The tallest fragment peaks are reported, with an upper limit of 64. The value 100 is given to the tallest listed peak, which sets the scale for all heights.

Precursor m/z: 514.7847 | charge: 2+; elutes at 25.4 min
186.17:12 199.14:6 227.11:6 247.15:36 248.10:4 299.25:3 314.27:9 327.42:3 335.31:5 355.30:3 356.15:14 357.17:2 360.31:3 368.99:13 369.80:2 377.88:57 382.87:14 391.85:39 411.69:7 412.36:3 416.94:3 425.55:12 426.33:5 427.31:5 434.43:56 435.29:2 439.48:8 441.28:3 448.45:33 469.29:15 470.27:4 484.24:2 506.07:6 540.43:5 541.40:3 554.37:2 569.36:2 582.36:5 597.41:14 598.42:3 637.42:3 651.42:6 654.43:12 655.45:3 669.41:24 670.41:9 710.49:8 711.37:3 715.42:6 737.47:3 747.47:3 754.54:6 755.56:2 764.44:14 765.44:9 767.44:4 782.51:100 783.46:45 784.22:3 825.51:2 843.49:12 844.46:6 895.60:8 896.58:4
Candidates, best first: {"GKKPEEILD": 0.99}
Elemental formula: C45H77N11O16
Monoisotopic mass: 1027.5550 Da
Cleavages seen: 6 of 8
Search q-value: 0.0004
Observed mass: 1027.555 Da
Stretches of unproven order: G1-K2, P4-E5
Interpreted peaks:
247.15	y2
360.31	y3
715.42	y6
843.49	y7
186.17	b2
314.27	b3
540.43	b5
669.41	b6
782.51	b7
391.85	b7++
895.60	b8
448.45	b8++
825.51	y7-H2O
651.42	b6-H2O
764.44	b7-H2O
754.54	a7
670.41	b6 iso1
783.46	b7 iso1
844.46	y7 iso1
896.58	b8 iso1

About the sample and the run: Recorded for this sample: organism: enrichment culture (Acetobacterium wieringae and Comamonas sp.); material: cells; medium: H2/bicarbonate minimal medium; treatment: no isoprene; time: 10 days. enzyme=trypsin. These are HCD spectra acquired on Orbitrap Fusion Lumos. Expect fragment mass errors of up to 0.5 m/z.